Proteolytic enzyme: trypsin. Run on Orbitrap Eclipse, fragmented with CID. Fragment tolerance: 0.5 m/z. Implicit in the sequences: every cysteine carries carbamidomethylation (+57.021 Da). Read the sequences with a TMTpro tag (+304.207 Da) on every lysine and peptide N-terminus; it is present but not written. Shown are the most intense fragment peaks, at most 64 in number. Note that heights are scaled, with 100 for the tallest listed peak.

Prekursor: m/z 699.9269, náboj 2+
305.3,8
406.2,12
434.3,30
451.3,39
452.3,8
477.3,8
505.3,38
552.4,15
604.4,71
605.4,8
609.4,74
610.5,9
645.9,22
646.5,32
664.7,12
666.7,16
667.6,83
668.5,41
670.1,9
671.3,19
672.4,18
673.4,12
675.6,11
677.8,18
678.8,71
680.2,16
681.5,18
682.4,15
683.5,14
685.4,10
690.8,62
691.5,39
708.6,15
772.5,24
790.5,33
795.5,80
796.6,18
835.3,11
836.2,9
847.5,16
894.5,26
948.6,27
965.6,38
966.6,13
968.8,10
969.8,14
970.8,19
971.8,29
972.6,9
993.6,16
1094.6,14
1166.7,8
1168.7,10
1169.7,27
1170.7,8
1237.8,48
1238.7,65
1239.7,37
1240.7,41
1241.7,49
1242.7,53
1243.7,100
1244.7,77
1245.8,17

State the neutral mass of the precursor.
That works out to 1397.839 Da: (m/z − 1.00728) × 2.

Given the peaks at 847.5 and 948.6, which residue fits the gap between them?
The spacing comes out at 101.1. That corresponds to threonine (T), residue mass 101.0.

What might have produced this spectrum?
EAVSVGTK (very strong, 99%)

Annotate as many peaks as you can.
- 795.5: y5
- 609.4: y3
- 604.4: b3
- 690.8: parent-H2O++
- 451.3: y1
- 505.3: b2
- 965.6: y7
- 790.5: b5
- 434.3: b1
- 948.6: b7
- 894.5: y6
- 772.5: b5-H2O
- 796.6: y5 M+1
- 847.5: b6
- 552.4: y2
- 708.6: y4
- 966.6: y7 M+1
- 406.2: a1
- 610.5: y3 M+1
- 605.4: b3 M+1
- 452.3: y1 M+1
- 477.3: a2

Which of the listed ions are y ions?
y1, y2, y3, y4, y5, y6 and y7.

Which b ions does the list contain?
b1, b2, b3, b5, b6 and b7.

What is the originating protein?
Ankyrin-2 (ANK2, Q01484), residues 3216 to 3223.